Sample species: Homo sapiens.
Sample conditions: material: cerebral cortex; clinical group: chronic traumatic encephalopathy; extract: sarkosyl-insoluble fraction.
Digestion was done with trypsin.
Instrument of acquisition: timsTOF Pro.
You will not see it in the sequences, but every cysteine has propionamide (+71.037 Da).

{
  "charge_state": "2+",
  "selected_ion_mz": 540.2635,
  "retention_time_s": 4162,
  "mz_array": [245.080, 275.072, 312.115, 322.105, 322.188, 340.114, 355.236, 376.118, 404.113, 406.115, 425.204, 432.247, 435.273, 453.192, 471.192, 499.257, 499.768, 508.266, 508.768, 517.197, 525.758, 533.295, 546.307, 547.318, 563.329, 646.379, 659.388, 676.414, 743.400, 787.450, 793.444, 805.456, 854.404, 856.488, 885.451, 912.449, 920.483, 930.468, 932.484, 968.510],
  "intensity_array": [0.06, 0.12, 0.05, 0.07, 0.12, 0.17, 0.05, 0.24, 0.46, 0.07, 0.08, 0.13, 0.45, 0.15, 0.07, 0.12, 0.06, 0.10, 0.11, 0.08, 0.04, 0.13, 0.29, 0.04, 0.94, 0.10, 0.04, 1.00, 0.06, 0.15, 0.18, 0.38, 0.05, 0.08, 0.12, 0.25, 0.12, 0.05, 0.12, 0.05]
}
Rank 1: (fo)-MDELQLFR
Probability: 90%
Lower-ranked matches: none found
Modified residues: formylation on the N-terminus
Calculated mass: 1078.5117 Da
Mass error: +0.7 ppm
Bonds covered: 6 of 7
Residues whose order the peaks leave open: F7-R8
Fragment assignments: 245.08: internal DE, 275.07: b2, 322.19: y2, 355.24: internal LQL, 376.12: a3, 404.11: b3, 435.27: y3, 517.20: b4, 546.31: y4-NH3, 563.33: y4, 659.39: y5-NH3, 676.41: y5, 787.45: y6-H2O, 805.46: y6, 920.48: y7